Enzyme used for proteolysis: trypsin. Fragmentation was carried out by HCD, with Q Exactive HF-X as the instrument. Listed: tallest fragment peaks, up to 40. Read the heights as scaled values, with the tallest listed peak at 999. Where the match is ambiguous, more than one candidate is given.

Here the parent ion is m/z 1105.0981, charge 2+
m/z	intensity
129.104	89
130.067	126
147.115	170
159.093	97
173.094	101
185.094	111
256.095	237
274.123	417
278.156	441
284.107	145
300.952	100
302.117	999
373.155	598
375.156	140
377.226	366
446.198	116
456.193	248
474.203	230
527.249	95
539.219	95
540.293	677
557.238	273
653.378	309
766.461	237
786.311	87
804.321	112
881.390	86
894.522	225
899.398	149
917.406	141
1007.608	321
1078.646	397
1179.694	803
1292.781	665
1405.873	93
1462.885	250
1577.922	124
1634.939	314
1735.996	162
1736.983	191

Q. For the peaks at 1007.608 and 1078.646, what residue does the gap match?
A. Observed 71.038, residue mass 71.037, matched to alanine (A).

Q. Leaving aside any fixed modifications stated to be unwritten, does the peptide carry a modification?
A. No, nothing to report.

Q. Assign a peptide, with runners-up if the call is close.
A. DWATTGDGLLTALQLLYVMK
How sure: confident

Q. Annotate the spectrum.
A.
m/z 129.104: y1-18
m/z 147.115: y1
m/z 159.093: W immonium
m/z 173.094: int(AT)
m/z 274.123: a2
m/z 278.156: y2
m/z 284.107: b2-18
m/z 302.117: b2
m/z 373.155: b3
m/z 375.156: int(TTGD)
m/z 377.226: y3
m/z 456.193: b4-18
m/z 474.203: b4
m/z 540.293: y4
m/z 557.238: b5-18
m/z 653.378: y5
m/z 766.461: y6
m/z 786.311: b8-18
m/z 804.321: b8
m/z 894.522: y7
m/z 899.398: b9-18
m/z 917.406: b9
m/z 1007.608: y8
m/z 1078.646: y9
m/z 1179.694: y10
m/z 1292.781: y11
m/z 1405.873: y12
m/z 1462.885: y13
m/z 1577.922: y14
m/z 1634.939: y15
m/z 1735.996: y16